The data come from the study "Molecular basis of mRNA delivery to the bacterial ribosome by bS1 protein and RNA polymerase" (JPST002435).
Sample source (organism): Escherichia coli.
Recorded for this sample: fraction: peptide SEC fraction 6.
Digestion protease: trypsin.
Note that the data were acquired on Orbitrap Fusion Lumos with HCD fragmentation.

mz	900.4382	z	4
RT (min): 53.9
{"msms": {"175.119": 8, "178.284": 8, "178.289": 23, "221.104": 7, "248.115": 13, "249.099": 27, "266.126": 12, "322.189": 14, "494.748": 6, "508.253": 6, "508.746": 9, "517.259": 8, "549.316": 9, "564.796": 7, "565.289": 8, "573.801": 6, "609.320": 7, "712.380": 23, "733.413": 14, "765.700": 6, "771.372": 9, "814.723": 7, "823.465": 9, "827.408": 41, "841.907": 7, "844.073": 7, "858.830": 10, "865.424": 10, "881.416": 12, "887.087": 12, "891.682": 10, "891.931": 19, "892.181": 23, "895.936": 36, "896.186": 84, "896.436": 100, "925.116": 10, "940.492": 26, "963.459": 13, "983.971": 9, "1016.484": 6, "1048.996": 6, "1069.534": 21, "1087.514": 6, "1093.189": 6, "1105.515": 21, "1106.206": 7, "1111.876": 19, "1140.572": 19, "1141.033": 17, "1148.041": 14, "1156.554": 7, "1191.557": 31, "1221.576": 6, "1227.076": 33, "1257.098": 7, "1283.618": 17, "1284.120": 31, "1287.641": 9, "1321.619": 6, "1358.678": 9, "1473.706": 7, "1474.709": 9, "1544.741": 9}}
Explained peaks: {"175.119": "y1+ +R", "322.189": "y2+ +F", "549.316": "y4+ +NI", "712.380": "y5+ +Y", "827.408": "y6+ +D", "940.492": "y7+ +L", "1069.534": "y8+ +E", "1140.572": "y9+ +A", "1287.641": "y10+ +F", "1358.678": "y11+ +A", "1473.706": "y12+ +D", "1544.741": "y13+ +A", "983.971": "y17++", "1105.515": "y19++ +NE", "1141.033": "y20++ +A", "1191.557": "y21++ +T", "1227.076": "y22++ +A", "1283.618": "y23++ +L", "1111.876": "y30+++", "266.126": "b2+ +QH", "517.259": "b9++", "573.801": "b10++ +L", "609.320": "b11++ +A", "1156.554": "b22++", "771.372": "b22+++", "844.073": "b24+++ +FA", "887.087": "b25+++ +E", "1093.189": "b30+++", "248.115": "b2-H2O+", "249.099": "b2-NH3+", "1016.484": "b9-NH3+", "508.253": "b9-H2O++", "508.746": "b9-NH3++", "564.796": "b10-H2O++", "565.289": "b10-NH3++", "1148.041": "b22-NH3++", "1221.576": "b23-NH3++", "1257.098": "b24-NH3++", "1321.619": "b25-NH3++", "895.936": "prec-H2O++++", "896.186": "prec-NH3++++", "896.436": "prec-NH3++++ 13C", "1284.120": "y23++ 13C", "1474.709": "y12+ 13C"}
First choice: QHPDKAQEVLATANEVADHADAFAELDYNIFR
Probability: 0.99
PTMs: none
Monoisotopic mass: 3597.7124 Da
Explained intensity: 79%
Bonds covered: 19 of 31
Species: Escherichia coli
Measured neutral mass: 3597.724 Da
Residues whose order the peaks leave open: Q1-H2, P3-V9, N14-E15, V16-H19, N29-I30